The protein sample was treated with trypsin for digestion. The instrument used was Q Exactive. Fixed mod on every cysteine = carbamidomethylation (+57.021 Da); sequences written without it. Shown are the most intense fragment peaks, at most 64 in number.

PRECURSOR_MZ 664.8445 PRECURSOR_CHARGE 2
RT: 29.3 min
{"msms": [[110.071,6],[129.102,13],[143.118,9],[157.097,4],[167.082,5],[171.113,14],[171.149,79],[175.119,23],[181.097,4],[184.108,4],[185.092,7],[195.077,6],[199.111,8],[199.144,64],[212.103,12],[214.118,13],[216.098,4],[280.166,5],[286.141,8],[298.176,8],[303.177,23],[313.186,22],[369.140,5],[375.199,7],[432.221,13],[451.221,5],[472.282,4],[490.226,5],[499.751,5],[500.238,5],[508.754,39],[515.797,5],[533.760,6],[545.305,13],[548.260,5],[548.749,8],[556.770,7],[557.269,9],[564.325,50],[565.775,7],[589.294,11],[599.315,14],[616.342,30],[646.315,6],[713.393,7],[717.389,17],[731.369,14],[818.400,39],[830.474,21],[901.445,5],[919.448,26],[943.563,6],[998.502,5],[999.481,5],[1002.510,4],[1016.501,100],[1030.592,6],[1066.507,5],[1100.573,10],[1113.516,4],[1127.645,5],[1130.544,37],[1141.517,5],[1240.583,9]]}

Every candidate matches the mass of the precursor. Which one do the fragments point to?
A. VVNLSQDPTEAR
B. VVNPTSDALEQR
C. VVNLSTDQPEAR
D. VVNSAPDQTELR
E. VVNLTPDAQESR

It is B, VVNPTSDALEQR.

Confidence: 0.99
Annotated peaks: 171.149 a(2) | 175.119 y(1) | 184.108 int. NP-CO | 199.144 b(2) | 212.103 int. NP | 214.118 int. VN | 286.141 int. PTS | 303.177 y(2) | 313.186 b(3) | 432.221 y(3) | 451.221 y(8)-H2O²⁺ | 499.751 y(9)-H2O²⁺ | 500.238 y(9)-NH3²⁺ | 508.754 y(9)²⁺ | 545.305 y(4) | 556.770 y(10)-H2O²⁺ | 565.775 y(10)²⁺ | 599.315 y(5)-NH3 | 616.342 y(5) | 731.369 y(6) | 818.400 y(7) | 901.445 y(8)-H2O | 919.448 y(8) | 999.481 y(9)-NH3 | 1016.501 y(9) | 1113.516 y(10)-NH3 | 1130.544 y(10)
Another precursor seems to contribute: SDPSIIKVDAER, charge 2, m/z 665.35; its peaks: 375.199 y(3) | 490.226 y(4) | 589.294 y(5) | 717.389 y(6) | 830.474 y(7) | 943.563 y(8) | 1030.592 y(9) | 1127.645 y(10)